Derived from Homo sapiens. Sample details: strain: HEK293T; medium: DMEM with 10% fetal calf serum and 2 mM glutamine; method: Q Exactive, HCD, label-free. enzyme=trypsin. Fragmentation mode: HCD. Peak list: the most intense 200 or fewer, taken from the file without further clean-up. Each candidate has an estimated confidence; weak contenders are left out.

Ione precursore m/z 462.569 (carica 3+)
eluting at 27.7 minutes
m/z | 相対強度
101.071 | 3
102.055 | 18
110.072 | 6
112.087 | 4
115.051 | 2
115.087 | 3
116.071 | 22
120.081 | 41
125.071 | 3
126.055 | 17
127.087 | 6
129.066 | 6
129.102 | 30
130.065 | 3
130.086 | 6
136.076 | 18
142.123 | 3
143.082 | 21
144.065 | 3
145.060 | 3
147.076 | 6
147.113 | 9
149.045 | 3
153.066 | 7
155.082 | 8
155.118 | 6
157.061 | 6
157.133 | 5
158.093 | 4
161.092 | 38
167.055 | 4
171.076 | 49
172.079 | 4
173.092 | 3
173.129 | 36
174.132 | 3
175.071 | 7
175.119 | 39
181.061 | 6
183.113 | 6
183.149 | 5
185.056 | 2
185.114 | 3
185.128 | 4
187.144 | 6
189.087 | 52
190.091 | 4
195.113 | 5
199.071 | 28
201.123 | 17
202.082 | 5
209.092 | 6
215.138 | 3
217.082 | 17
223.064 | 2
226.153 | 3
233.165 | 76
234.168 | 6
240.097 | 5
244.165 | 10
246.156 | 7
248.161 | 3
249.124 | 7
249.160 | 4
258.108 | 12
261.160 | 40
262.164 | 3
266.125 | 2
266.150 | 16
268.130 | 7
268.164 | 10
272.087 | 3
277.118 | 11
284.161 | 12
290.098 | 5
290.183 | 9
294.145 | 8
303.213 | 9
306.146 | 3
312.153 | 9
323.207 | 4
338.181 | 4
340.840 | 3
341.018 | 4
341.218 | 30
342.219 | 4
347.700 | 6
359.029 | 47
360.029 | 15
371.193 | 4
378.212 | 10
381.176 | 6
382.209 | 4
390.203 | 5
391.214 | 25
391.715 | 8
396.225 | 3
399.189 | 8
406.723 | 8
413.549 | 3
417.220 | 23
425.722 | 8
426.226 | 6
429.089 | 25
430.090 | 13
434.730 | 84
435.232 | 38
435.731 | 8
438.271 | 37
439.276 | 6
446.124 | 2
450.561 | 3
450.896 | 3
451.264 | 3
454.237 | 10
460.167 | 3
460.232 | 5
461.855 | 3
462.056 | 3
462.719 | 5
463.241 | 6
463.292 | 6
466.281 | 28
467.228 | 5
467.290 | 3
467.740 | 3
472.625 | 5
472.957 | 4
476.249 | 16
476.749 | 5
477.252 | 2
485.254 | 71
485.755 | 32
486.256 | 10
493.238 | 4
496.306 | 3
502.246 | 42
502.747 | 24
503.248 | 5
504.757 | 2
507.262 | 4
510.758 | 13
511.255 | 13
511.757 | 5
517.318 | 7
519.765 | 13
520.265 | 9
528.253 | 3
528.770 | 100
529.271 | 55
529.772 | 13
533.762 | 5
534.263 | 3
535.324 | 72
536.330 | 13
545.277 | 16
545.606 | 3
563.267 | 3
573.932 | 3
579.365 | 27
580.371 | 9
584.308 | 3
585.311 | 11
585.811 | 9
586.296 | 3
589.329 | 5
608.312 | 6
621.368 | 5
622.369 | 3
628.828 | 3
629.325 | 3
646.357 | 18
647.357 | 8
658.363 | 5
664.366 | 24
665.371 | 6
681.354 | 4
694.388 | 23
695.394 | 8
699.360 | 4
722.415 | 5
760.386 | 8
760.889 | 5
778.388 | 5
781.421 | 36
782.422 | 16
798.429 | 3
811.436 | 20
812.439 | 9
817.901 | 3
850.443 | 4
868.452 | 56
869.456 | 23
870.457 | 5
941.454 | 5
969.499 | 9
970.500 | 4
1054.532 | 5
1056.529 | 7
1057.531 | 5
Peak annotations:
m/z 175.12: y1
m/z 303.21: y2
m/z 466.28: y3
m/z 579.37: y4
m/z 290.18: y4++
m/z 694.39: y5
m/z 347.70: y5++
m/z 781.42: y6
m/z 391.21: y6++
m/z 868.45: y7
m/z 434.73: y7++
m/z 969.50: y8
m/z 485.25: y8++
m/z 1056.53: y9
m/z 528.77: y9++
m/z 585.31: y10++
m/z 628.83: y11++
m/z 217.08: b2
m/z 158.09: y1-NH3
m/z 382.21: y6-H2O++
m/z 850.44: y7-H2O
m/z 425.72: y7-H2O++
m/z 476.25: y8-H2O++
m/z 519.77: y9-H2O++
m/z 199.07: b2-H2O
m/z 312.15: b3-H2O
m/z 399.19: b4-H2O
m/z 102.06: a1
m/z 189.09: a2
m/z 272.09: internal-SSD-H2O
m/z 290.10: internal-SSD
m/z 112.09: Imm-R-NH3
m/z 136.08: Imm-Y
m/z 190.09: a2 M+1
m/z 391.72: y6++ M+1
m/z 426.23: y7-H2O++ M+1
m/z 435.23: y7++ M+1
m/z 435.73: y7++ M+2
m/z 476.75: y8-H2O++ M+1
m/z 477.25: y8-H2O++ M+2
m/z 485.76: y8++ M+1
m/z 486.26: y8++ M+2
m/z 520.27: y9-H2O++ M+1
m/z 529.27: y9++ M+1
m/z 529.77: y9++ M+2
m/z 580.37: y4 M+1
m/z 585.81: y10++ M+1
m/z 629.33: y11++ M+1
m/z 695.39: y5 M+1
m/z 782.42: y6 M+1
m/z 869.46: y7 M+1
m/z 870.46: y7 M+2
m/z 970.50: y8 M+1
m/z 1057.53: y9 M+1
Possible sequences:
- ESLSTSSDLYKR	secure
Mods: none
Intensity explained: 42%
Observed mass: 1384.685 Da